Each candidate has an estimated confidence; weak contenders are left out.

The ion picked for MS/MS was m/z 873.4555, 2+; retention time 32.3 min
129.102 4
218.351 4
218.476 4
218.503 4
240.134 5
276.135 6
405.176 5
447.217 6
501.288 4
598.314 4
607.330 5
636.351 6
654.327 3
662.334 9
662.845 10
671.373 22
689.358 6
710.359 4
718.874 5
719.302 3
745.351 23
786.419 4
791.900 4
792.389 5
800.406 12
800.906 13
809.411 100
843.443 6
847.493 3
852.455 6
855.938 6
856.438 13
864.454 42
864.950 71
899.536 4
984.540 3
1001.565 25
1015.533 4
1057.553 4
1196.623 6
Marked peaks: y5 at 689.358; y7 +RR at 1001.565; y7++ at 501.288; y9++ +PD at 607.330; y10++ +K at 671.373; b2 +FQ at 276.135; b3 +E at 405.176; b6 +KPD at 745.351; b8 +RR at 1057.553; b10++ +HE at 662.334; b11++ +L at 718.874; b12++ +Y at 800.406; y1-H2O at 129.102; y7-NH3 at 984.540; y9-NH3 at 1196.623; y9-H2O++ at 598.314; b11-NH3++ at 710.359; b12-NH3++ at 791.900; parent-H2O++ at 864.454; parent-NH3++ at 864.950; b12++ 13C at 800.906
Likeliest peptide: FQEKPDRRHELYK
Certainty: almost certain, 99%
Next best: none in contention
PTMs: none
Precursor error: -2.5 ppm
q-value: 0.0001
Protein match: Secernin-1 (SCRN1, Q12765)
Taxon: Homo sapiens
Stretches of unproven order: F1-Q2, P5-D6, H9-E10

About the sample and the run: Biological source: Homo sapiens. Conditions of this sample: strain: U2OS; material: cells (histone gel bands from total extract). Enzyme: trypsin. Instrument used: Q Exactive HF. Fragmentation used: HCD.